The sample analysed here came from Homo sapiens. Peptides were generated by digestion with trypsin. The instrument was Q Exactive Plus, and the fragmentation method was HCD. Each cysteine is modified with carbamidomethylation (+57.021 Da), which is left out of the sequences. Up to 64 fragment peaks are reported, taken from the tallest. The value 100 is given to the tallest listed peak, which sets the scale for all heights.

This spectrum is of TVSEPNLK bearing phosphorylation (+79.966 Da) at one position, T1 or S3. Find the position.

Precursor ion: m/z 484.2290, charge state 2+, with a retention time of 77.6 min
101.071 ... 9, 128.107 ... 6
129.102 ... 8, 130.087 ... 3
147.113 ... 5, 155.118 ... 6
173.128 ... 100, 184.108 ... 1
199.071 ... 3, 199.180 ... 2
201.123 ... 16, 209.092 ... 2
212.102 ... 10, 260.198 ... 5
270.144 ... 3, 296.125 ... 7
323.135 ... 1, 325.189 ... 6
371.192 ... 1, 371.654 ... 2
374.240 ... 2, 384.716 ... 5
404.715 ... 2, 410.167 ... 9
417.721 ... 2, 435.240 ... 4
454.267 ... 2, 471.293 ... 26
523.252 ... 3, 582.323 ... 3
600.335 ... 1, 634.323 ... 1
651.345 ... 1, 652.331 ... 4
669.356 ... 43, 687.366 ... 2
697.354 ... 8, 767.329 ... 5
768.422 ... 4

The modification lies on S3, hence TVS[Phospho]EPNLK. For b2 at 201.123 and y6 at 767.329, S3 gives a match and placement on T1 gives none.

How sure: 99%
Fragment ions: 129.102 is y1-H2O, 130.087 is y1-NH3, 147.113 is y1, 173.128 is a2, 184.108 is internal PN-CO, 201.123 is b2, 212.102 is internal PN, 260.198 is y2, 270.144 is b3-H3PO4, 325.189 is internal PNL, 374.240 is y3, 384.716 is y7-H3PO4^2+, 435.240 is precursor-H3PO4^2+, 454.267 is y4-NH3, 471.293 is y4, 582.323 is y5-H2O, 600.335 is y5, 669.356 is y6-H3PO4, 767.329 is y6, 768.422 is y7-H3PO4